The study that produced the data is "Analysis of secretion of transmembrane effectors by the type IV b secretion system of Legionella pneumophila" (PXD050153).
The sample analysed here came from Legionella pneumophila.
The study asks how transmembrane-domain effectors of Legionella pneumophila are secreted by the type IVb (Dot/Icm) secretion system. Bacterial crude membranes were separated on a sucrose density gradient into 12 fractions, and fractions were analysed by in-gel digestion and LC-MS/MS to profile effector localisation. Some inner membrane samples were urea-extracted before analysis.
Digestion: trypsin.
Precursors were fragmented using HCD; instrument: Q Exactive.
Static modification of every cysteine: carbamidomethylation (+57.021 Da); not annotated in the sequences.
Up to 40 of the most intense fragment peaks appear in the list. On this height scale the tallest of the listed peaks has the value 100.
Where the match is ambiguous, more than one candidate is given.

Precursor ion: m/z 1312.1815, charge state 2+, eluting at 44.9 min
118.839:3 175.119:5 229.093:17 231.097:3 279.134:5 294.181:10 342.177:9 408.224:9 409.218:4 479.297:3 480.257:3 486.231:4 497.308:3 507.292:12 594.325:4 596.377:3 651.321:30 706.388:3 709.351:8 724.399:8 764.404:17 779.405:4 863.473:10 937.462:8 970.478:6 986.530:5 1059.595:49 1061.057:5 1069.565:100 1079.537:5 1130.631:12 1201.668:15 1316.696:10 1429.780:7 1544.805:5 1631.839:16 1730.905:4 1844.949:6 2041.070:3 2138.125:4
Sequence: NNIGSPPVNVSDLDAAPVVIGNASFR
Estimated confidence: very strong, 99%
PTMs: none; Chemical formula: C114H183N33O38; Share of listed intensity explained: 86%; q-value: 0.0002; Observed mass: 2622.348 Da; Peptide ends: one end was not made by the enzyme; Residues the ladder does not order: G4-S5, P7-V8, P17-V18, G21-N22, S24-F25
Peak annotations:
| m/z | ion |
|---|---|
| 1069.565 | y21++ |
| 1059.595 | y10 |
| 651.321 | y6 |
| 764.404 | y7 |
| 229.093 | b2 |
| 1631.839 | y16 |
| 1201.668 | y12 |
| 507.292 | int. PPVNV |
| 1130.631 | y11 |
| 863.473 | y8 |
| 1316.696 | y13 |
| 294.181 | int. PPV |
| 408.224 | int. PPVN |
| 342.177 | b3 |
| 1429.780 | y14 |
| 1844.949 | y18 |
| 1061.057 | y21-NH3++ |
| 175.119 | y1 |
| 1544.805 | y15 |
| 1730.905 | y17 |
| 409.218 | y3 |
| 2138.125 | y21 |
| 594.325 | int. PPVNVS |
| 779.405 | b8 |
| 486.231 | b5 |
| 480.257 | y4 |
| 2041.070 | y20 |
| 706.388 | y14-H2O++ |